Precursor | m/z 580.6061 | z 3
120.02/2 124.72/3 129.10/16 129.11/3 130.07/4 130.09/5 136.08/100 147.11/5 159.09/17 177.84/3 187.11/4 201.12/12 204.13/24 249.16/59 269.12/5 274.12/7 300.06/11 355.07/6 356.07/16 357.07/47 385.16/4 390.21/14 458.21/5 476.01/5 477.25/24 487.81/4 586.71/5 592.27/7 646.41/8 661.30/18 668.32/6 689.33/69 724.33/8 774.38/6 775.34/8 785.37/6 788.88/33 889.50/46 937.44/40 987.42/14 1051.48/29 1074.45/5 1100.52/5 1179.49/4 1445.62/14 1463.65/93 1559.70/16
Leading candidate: YLERPYDNPN[Deamidated]SWGK
Probability: 0.99
Modifications: deamidation on N10
Formula: C79H110N20O25
Theoretical neutral mass: 1738.7951 Da
Mass error: +0.8 ppm
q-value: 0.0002
Order not fixed by the main ion series: Y1-L2, E3-D7
Identified fragments:
mz,ion
129.10,y1-H2O
129.11,imm(R)
130.09,y1-NH3
136.08,imm(Y)
147.11,y1
159.09,imm(W)
187.11,y2-NH3
204.13,y2
249.16,a2
274.12,int(SW)
390.21,y3
477.25,y4
592.27,y5
689.33,y6
937.44,b7
1051.48,b8
1463.65,y12
1559.70,y13-NH3

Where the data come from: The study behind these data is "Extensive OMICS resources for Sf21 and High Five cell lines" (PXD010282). Organisms in this study: Spodoptera frugiperda and Trichoplusia ni. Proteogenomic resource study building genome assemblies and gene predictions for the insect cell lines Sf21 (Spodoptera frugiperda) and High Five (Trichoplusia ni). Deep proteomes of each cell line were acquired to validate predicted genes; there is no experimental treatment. Experimental condition: strain: High Five; material: cells; extract: tryptic peptides, high pH reversed-phase prefractionated; method: MaxQuant Andromeda peak list, HCD FTMS. Protease: trypsin. Peaks come from MaxQuant's processed lists, in which most multiply charged fragments are given as 1+.